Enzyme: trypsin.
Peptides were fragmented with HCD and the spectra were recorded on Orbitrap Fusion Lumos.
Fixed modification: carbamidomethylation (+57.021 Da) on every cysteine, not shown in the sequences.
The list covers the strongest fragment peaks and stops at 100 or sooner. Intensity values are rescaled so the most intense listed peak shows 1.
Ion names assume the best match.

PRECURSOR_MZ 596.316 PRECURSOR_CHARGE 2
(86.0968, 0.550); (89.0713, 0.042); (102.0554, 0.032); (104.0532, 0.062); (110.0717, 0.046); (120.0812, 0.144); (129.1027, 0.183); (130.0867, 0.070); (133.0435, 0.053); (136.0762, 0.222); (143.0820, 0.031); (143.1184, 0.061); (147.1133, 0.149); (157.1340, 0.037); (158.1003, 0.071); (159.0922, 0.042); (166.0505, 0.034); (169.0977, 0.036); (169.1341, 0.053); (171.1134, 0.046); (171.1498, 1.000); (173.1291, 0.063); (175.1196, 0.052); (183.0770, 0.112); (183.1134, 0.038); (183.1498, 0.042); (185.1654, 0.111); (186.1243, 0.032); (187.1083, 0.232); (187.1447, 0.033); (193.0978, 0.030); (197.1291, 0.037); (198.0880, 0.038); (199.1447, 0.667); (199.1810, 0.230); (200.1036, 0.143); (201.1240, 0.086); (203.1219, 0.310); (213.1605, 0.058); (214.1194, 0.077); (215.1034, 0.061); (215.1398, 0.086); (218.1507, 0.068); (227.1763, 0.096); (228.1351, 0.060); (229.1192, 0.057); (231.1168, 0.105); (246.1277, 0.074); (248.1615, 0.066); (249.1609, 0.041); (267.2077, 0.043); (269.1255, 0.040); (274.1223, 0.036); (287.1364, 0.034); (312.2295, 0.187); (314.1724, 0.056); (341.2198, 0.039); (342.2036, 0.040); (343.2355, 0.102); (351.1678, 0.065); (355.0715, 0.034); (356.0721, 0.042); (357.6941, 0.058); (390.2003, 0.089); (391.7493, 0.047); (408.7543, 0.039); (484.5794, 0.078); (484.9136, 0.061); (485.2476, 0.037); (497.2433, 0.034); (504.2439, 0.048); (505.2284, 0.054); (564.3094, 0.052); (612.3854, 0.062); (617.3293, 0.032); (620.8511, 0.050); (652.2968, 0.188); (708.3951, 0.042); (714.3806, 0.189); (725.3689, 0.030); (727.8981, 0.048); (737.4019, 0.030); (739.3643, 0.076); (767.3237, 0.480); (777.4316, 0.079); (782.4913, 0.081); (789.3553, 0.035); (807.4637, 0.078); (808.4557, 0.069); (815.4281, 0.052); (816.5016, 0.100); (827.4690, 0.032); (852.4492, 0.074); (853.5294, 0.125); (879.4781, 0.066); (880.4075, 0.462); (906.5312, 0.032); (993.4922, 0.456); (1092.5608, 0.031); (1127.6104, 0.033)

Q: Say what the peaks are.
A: y1+ 147.11, y3+ 390.20, y4+ 505.23, y5+ 652.30, y6+ 767.32, y7+ 880.41, y8+ 993.49, y9+ 1092.56, b2+ 199.14, b3+ 312.23, y1-H2O+ 129.10, y1-NH3+ 130.09, a2+ 171.15, int(VI-CO) 185.17, int(IL-CO) 199.18, int(LD-CO) 201.12, int(VI) 213.16, int(IL) 227.18, int(LD) 229.12, int(ILD) 342.20, L/I immonium 86.10, E immonium 102.06, F immonium 120.08

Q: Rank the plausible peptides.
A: VVILDFDNEK (prob. 99%)